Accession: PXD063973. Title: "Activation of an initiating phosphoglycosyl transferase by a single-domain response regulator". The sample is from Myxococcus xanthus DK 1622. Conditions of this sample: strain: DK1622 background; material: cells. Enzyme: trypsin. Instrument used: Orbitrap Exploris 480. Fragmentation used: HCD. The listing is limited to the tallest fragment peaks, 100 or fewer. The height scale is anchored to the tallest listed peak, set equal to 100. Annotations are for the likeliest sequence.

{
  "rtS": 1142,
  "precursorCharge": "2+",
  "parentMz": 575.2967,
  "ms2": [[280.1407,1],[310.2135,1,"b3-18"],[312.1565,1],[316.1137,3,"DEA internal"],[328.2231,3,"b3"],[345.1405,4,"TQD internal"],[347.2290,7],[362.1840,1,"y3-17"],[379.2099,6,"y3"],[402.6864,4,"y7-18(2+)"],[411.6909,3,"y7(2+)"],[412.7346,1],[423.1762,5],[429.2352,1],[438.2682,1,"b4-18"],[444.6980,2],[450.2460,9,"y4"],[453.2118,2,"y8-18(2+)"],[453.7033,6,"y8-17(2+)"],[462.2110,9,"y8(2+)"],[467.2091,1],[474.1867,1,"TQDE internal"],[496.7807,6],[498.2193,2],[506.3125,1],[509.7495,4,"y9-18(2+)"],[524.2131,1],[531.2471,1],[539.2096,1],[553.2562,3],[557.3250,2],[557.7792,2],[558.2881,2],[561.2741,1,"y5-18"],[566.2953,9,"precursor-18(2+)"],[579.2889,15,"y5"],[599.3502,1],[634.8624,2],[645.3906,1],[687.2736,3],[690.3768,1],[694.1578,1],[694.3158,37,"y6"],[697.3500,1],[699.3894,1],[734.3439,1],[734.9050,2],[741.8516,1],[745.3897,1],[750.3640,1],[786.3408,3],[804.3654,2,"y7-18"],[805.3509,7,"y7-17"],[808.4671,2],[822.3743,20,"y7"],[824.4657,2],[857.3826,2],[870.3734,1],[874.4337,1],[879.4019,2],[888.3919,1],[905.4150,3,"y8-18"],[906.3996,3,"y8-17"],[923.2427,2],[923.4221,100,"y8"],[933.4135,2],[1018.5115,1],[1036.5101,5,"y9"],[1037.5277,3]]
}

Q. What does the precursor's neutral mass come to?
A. Mass (neutral) 1148.579 Da, computed as (m/z − 1.00728) × 2.

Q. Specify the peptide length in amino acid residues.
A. It has 10 residues.

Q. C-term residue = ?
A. Arginine, written R.

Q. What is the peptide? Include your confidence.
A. LITQDEAFGR (very strong)